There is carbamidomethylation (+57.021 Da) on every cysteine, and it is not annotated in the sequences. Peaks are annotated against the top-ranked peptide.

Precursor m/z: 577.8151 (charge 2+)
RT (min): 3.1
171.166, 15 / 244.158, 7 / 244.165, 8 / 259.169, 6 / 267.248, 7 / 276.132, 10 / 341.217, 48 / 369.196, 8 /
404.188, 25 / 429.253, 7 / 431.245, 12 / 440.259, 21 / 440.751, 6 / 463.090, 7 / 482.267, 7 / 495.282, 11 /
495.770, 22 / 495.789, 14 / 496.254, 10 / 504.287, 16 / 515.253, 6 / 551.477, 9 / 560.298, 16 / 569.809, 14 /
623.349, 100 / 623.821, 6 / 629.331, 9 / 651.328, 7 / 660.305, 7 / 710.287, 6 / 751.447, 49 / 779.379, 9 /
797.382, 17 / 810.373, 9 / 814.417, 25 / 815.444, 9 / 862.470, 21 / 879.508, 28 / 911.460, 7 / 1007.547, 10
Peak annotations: 244.165 [y2 +PK]; 341.217 [y3 +P]; 623.349 [y6 +PGQ]; 751.447 [y7 +K]; 879.508 [y8 +Q]; 440.259 [y8^2]; 1007.547 [y9 +Q]; 504.287 [y9^2]; 276.132 [b2 +FQ]; 404.188 [b3 +Q]; 629.331 [b5 +KP]; 814.417 [b7 +GQ]; 911.460 [b8 +P]; 862.470 [y8-17]; 515.253 [b4-17]; 797.382 [b7-17]; 495.770 [b9-18^2]; 496.254 [b9-17^2]; 482.267 [internal-QQKP]
Match: FQQKPGQPPK
Confidence: firm, 99%
Elemental formula: C53H83N15O14
Theoretical neutral mass: 1153.6244 Da
Mass error: -7.6 ppm
Intensity explained: 70%
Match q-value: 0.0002
Measured neutral mass: 1153.616 Da
Specificity: one end was not made by the enzyme
Order not shown by the fragments: G6-Q7, P9-K10

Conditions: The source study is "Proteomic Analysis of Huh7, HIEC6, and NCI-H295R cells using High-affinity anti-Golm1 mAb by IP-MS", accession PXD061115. Taxonomy: Homo sapiens. Conditions of this sample: strain: NCI-H295R; treatment: control IgG pull-down; extract: immunoprecipitation. The peptides result from digestion with trypsin. Run on Bruker Daltonics timsTOF series.